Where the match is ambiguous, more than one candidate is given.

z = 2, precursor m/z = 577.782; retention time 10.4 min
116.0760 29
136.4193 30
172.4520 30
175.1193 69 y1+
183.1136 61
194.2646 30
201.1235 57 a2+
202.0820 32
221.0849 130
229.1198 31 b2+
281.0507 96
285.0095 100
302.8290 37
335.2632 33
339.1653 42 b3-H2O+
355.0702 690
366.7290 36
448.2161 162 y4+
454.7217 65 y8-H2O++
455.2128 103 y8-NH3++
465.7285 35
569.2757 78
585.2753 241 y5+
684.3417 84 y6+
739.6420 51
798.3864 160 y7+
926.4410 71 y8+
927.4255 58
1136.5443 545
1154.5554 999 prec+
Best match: EVQNVHGSER [very strong]
Matched intensity: 50%
Bonds covered: 6 of 9
Protein's organism: Homo sapiens
Measured neutral mass: 1153.549 Da

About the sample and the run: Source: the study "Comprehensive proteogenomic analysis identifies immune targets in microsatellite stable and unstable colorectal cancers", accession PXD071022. Sampled organism(s): Homo sapiens. Sample details: material: primary tumor tissue (colon); clinical group: colorectal adenocarcinoma; extract: HLA class I peptides (W6/32 immunoprecipitation). Protease treatment was omitted before the peptides were measured. The measurements were made on Orbitrap Ascend.